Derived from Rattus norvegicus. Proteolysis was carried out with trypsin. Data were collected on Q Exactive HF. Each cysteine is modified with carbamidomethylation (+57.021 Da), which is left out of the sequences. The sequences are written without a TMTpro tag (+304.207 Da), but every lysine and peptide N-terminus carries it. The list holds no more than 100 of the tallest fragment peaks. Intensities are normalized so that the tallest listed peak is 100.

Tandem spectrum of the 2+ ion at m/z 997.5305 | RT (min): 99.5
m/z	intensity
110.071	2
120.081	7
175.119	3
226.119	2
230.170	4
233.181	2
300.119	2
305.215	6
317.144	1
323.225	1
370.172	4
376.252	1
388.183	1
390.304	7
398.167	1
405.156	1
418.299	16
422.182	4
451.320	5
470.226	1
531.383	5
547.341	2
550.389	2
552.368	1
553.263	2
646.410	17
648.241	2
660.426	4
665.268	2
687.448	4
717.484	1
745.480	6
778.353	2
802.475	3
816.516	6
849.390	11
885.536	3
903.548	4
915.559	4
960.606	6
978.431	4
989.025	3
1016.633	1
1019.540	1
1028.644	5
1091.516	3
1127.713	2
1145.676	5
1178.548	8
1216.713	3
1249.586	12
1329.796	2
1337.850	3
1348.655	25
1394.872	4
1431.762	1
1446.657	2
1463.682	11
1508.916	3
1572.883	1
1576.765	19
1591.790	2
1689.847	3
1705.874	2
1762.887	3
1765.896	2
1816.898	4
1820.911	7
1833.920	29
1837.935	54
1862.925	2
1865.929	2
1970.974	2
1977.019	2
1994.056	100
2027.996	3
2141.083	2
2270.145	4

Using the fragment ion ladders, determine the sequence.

For precursor m/z 997.5305 and charge 2+: neutral mass 1993.046 Da.

y series, C-terminal residue first, counted from water plus a proton (19.018):
y1 175.119: +156.101 = R
y3 422.182: +247.063 = maybe C(+57.02) + S; order not shown
y5 665.268: +243.086 = maybe D + Q, or E + N, or G + W; order not shown
y6 778.353: +113.085 = L/I
y7 849.390: +71.037 = A
y8 978.431: +129.041 = E
y9 1091.516: +113.085 = L/I
y10 1178.548: +87.032 = S
y11 1249.586: +71.038 = A
y12 1348.655: +99.069 = V
y13 1463.682: +115.027 = D
y14 1576.765: +113.083 = L/I
The last y ion falls 417.29 short of MH+, which corresponds to L/I with the terminal +304.21

b ladder as read from the N-terminus, with a proton (1.007) as the base:
b1 418.299: +417.292 = L/I with the terminal +304.21
b2 531.383: +113.084 = L/I
b3 646.410: +115.027 = D
b4 745.480: +99.070 = V
b5 816.516: +71.036 = A
b6 903.548: +87.032 = S
b7 1016.633: +113.085 = L/I
b8 1145.676: +129.043 = E
b9 1216.713: +71.037 = A
b10 1329.796: +113.083 = L/I
b12 1572.883: +243.087 = maybe D + Q, or E + N, or G + W; order not shown
Last b -> MH+ - H2O (whole peptide): 403.16 = an unread stretch

Combined: LLDVASLEAL<243.087><247.063>R. These steps give only the mass of each gap. Any L could be I.

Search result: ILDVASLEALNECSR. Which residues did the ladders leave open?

243.087: NE, 243.086 by calculation
247.063: C(+57.02)S, 247.063 by calculation
Its calculated mass is 1993.047 Da, and the precursor gives 1993.046.

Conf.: very strong
Annotated peaks: precursor = 1994.056, y12 = 1348.655, y14 = 1576.765, b3 = 646.410, b1 = 418.299, y11 = 1249.586, y13 = 1463.682, y7 = 849.390, y10 = 1178.548, a1 = 390.304, b4 = 745.480, tag ion = 305.215, b5 = 816.516, b2 = 531.383, b8 = 1145.676, b6 = 903.548, y3 = 422.182, y8 = 978.431, b9 = 1216.713, y9 = 1091.516, b6-H2O = 885.536, precursor-NH3^2+ = 989.025, y1 = 175.119, y6 = 778.353, y5 = 665.268, y5-NH3 = 648.241, y13-NH3 = 1446.657, b10 = 1329.796, b7 = 1016.633, y3-NH3 = 405.156, b12 = 1572.883, a4 = 717.484